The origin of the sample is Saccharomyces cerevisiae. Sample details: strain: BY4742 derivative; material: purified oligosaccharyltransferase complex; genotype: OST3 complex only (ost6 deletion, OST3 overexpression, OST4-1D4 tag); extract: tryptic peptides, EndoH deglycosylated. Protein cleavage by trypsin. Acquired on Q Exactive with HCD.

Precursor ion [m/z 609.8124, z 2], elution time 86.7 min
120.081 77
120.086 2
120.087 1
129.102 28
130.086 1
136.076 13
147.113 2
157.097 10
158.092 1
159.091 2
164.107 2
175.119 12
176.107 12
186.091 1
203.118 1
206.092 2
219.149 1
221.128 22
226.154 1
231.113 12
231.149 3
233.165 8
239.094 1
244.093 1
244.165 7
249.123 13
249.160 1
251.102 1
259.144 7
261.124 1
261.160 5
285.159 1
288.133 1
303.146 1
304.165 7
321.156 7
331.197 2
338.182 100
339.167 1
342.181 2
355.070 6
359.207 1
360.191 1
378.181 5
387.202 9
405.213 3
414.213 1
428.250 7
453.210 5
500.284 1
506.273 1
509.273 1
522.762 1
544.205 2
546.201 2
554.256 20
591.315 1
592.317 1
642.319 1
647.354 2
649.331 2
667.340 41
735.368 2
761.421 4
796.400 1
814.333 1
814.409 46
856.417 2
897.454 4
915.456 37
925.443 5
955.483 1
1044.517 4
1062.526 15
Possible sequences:
1. GVFTFLTDYR - 0.99
Elemental formula: C58H83N13O16 | Calculated monoisotopic mass: 1217.6081 Da | Precursor mass error: +1.8 ppm | Share of listed intensity explained: 82% | Bond coverage: 8 of 9 | Species: Saccharomyces cerevisiae | Precursor neutral mass: 1217.610 Da | Cleavage: one end was not made by the enzyme | Order taken from the database: G1-V2
Marked peaks:
| m/z | ion |
|---|---|
| 120.081 | immonium F |
| 129.102 | a2 |
| 136.076 | immonium Y |
| 157.097 | b2 |
| 158.092 | y1-NH3 |
| 175.119 | y1 |
| 221.128 | internal FT-CO |
| 231.113 | internal FT-H2O |
| 233.165 | internal FL-CO |
| 249.123 | internal FT |
| 261.160 | internal FL |
| 304.165 | b3 |
| 321.156 | y2-NH3 |
| 338.182 | y2 |
| 387.202 | b4-H2O |
| 405.213 | b4 |
| 453.210 | y3 |
| 509.273 | internal FTFL |
| 522.762 | y8-H2O 2+ |
| 554.256 | y4 |
| 647.354 | b6-H2O |
| 649.331 | y5-H2O |
| 667.340 | y5 |
| 796.400 | y6-H2O |
| 814.409 | y6 |
| 897.454 | y7-H2O |
| 915.456 | y7 |
| 1062.526 | y8 |